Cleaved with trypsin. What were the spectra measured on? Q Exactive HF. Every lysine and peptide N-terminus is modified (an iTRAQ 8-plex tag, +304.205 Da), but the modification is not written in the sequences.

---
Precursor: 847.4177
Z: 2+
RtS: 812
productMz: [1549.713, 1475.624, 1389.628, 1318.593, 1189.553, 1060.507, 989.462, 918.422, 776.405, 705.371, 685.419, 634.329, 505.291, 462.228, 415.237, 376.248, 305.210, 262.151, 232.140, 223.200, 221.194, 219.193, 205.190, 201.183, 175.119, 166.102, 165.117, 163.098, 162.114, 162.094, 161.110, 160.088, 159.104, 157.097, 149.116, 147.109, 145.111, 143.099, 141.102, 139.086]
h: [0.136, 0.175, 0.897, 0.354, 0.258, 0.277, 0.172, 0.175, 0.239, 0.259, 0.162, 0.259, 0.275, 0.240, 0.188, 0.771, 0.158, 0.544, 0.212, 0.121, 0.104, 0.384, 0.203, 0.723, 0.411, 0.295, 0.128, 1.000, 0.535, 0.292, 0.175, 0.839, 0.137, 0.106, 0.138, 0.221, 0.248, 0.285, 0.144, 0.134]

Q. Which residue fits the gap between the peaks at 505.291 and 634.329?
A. Observed 129.038, residue mass 129.043, matched to glutamate (E).

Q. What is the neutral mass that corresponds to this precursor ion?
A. Result 1692.821 Da; calc: (m/z − 1.00728) × 2.

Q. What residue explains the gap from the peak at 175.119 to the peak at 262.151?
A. The spacing of 87.032 matches serine (S), whose residue mass is 87.032.

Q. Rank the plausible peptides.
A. AEEAAAQQEAESR
Confidence in the match: confident, 99%
Not ruled out: none found

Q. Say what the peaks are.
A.
y1 175.12
y2 262.15
whole tag 305.21
b1 376.25
y4 462.23
b2 505.29
b3 634.33
b4 705.37
b5 776.41
y8 918.42
y9 989.46
y10 1060.51
y11 1189.55
y12 1318.59

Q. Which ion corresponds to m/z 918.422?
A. m/z 918.422 = y8; the last 8 residues (AQQEAESR), charge 1+.

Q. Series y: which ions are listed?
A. y1, y2, y4, y8, y9, y10, y11 and y12.

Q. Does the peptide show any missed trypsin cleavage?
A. None.